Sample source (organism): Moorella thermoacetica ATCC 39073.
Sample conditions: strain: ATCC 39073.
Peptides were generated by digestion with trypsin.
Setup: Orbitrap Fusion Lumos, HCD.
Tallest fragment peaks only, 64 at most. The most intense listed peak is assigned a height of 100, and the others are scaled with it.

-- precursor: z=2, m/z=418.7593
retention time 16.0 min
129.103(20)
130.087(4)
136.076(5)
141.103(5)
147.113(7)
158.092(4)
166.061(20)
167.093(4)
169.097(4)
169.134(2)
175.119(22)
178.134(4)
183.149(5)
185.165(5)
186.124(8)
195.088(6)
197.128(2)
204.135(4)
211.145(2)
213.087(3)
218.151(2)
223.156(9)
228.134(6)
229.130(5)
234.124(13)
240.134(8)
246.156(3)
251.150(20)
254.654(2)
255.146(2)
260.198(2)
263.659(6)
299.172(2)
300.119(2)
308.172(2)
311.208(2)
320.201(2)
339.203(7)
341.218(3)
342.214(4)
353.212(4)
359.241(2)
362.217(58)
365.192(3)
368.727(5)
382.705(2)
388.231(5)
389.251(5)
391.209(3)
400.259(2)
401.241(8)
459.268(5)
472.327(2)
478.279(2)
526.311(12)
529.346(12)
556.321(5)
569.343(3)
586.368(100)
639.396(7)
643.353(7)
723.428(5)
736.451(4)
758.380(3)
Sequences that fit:
- IHGGILAR	0.99
Formula: C37H65N13O9; Calculated mass: 835.5028 Da; Mass error: +1.5 ppm; Bonds covered: 7 of 7; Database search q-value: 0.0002; Stretches of unproven order: none
Marked peaks:
158.09: y1-17
167.09: int HG-28
175.12: y1
195.09: int HG
223.16: a2
228.13: int GGI
229.13: y2-17
246.16: y2
251.15: b2
308.17: b3
341.22: int GGIL
342.21: y3-17
359.24: y3
362.22: y7^2
365.19: b4
472.33: y4
478.28: b5
529.35: y5
569.34: y6-17
586.37: y6
723.43: y7